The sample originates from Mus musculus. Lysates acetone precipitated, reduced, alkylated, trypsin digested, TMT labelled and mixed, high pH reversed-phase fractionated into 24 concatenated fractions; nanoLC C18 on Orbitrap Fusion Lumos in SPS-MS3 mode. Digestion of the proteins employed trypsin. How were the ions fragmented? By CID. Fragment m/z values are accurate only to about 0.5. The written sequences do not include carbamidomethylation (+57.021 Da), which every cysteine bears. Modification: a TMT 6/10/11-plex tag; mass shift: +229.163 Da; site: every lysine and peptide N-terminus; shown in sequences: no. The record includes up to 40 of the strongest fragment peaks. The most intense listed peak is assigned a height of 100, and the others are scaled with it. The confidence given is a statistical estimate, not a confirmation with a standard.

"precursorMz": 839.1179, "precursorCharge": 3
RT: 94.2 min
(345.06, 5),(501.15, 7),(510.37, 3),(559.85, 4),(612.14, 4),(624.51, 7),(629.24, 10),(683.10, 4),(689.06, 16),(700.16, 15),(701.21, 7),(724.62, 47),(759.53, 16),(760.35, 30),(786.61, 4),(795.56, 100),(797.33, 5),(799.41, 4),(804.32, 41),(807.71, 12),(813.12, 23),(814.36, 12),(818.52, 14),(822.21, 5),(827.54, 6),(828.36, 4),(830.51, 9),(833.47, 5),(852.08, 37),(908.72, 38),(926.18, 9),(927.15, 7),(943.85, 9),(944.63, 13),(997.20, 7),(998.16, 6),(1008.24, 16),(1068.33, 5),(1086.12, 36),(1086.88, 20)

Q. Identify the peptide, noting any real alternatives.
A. KSESEVEEAAAIIAQRPDN
P(correct): 0.99

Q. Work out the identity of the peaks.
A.
ion	m/z
y_3	345.06
y_4	501.15
b_5²⁺	510.37
b_6²⁺	559.85
y_5-NH3	612.14
y_5	629.24
y_6-NH3	683.10
b_8²⁺	689.06
y_6	700.16
y_6 M+1	701.21
b_9²⁺ or b_16³⁺	724.62
b_10²⁺	760.35
b_11²⁺	795.56
y_15-H2O²⁺	804.32
y_7 or y_15²⁺	813.12
b_12²⁺	852.08
b_13²⁺	908.72
y_8	926.18
y_8 M+1	927.15
b_14²⁺	943.85
y_9	997.20
b_15²⁺	1008.24
y_10	1068.33
b_16²⁺	1086.12

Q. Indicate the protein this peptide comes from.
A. Drebrin (Dbn1, Q9QXS6), residues 271 to 289.

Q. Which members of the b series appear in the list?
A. b5, b6, b8, b10, b11, b12, b13, b14, b15 and b16.

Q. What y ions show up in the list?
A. y3, y4, y5, y6, y8, y9 and y10.

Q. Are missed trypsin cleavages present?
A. Missed sites: 1, after K1.